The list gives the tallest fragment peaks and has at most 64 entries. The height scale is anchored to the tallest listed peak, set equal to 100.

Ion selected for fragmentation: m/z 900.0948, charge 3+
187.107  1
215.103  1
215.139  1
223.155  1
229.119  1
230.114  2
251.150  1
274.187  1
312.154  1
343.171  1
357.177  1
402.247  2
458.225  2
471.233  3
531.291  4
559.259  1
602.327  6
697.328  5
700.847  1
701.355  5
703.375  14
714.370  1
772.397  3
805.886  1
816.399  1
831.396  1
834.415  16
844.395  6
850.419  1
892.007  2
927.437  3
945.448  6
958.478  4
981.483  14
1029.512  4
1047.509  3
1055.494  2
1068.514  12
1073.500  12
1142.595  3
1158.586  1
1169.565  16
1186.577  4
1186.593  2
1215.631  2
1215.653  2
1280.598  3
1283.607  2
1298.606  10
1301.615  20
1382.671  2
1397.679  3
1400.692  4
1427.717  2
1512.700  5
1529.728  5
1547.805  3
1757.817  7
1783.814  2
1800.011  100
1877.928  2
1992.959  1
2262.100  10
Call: ADRQPEFTQIDVETSFMTAEQVR
Match confidence: 99%
Other candidates: none
Modifications: none | Chemical formula: C115H180N32O41S | Calculated monoisotopic mass: 2697.2704 Da | Precursor mass error: -2.9 ppm | Explained intensity: 53% | Backbone bonds with an ion: 18 of 22 | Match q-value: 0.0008 | Order not shown by the fragments: A1-R3, P5-E6, V22-R23
Fragment matches:
- y2, 274.187
- y3, 402.247
- y4, 531.291
- y5, 602.327
- y6, 703.375
- y7, 834.415
- y8, 981.483
- y9, 1068.514
- y10, 1169.565
- y11, 1298.606
- y12, 1397.679
- y13, 1512.700
- b3, 343.171
- b4, 471.233
- b6, 697.328
- b7, 844.395
- b8, 945.448
- b9, 1073.500
- b10, 1186.593
- b11, 1301.615
- b12, 1400.692
- b12 2+, 700.847
- b13, 1529.728
- y7-H2O, 816.399
- y11-H2O, 1280.598
- b8-H2O, 927.437
- b9-H2O, 1055.494
- b11-H2O, 1283.607
- b12-H2O, 1382.671
- a10, 1158.586
- internal-DV-CO, 187.107
- internal-DV, 215.103
- internal-ID, 229.119
- internal-TQ, 230.114
- internal-QID, 357.177
- internal-TQID, 458.225

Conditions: Biological source: Enterobacter cloacae. The peptides come from proteins digested with trypsin. Recorded on Q Exactive Plus. Peaks come from MaxQuant's processed lists, in which most multiply charged fragments are given as 1+.